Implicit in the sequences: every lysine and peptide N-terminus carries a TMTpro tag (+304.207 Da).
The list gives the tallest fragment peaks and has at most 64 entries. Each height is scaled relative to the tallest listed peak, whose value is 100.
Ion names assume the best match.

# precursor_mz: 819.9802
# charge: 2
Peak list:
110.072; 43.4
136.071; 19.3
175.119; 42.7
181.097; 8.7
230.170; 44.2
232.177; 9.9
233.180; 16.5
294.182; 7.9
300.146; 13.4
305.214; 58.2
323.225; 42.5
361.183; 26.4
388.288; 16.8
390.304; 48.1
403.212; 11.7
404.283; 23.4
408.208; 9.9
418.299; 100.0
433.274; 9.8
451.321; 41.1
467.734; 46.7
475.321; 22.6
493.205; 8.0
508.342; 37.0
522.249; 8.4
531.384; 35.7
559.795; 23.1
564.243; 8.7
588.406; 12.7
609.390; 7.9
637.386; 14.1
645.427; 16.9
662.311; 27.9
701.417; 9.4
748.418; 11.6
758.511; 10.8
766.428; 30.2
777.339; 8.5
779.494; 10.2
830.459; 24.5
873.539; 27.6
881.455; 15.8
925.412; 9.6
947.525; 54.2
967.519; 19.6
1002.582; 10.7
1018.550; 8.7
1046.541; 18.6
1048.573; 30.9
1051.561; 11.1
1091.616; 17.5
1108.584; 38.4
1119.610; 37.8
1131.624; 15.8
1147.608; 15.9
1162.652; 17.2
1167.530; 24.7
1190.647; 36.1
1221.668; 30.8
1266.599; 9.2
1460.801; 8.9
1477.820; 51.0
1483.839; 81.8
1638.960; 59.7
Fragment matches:
305.21 tag ion
390.30 a(1)
418.30 b(1)
451.32 y(1)
508.34 y(2)
531.38 b(2)
588.41 b(3)
637.39 y(3)
645.43 b(4)
748.42 y(4)-H2O
758.51 b(5)
766.43 y(4)
873.54 b(6)
881.46 y(5)
1002.58 b(7)
1051.56 y(7)
1108.58 y(8)
1131.62 b(8)
1221.67 y(9)
1638.96 prec
Ranked matches:
#1 IIGGLDEEGK	very high, 99%
Chemical formula: C60[13C]14H125N13[15N]4O23
Mass error: -1.6 ppm
Matched intensity: 39%
Backbone bonds with an ion: 9 of 9
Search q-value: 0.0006
Species: Homo sapiens
Neutral mass: 1637.946 Da
Order not shown by the fragments: none

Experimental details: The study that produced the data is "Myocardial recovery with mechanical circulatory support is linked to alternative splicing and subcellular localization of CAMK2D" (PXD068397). Sample organism: Homo sapiens. Heart tissue reduced/alkylated (TCEP, chloroacetamide), SP3 Lys-C/trypsin digestion, TiO2 then Fe-NTA phosphopeptide enrichment, TMTpro labelling, high-pH reversed-phase fractionation into 12 fractions, nanoLC C18 on Q Exactive HF-X, DDA top15 HCD. enzyme=trypsin. MS instrument: Q Exactive HF-X. Fragment m/z values are singly charged equivalents where a charge could be assigned, and as recorded otherwise.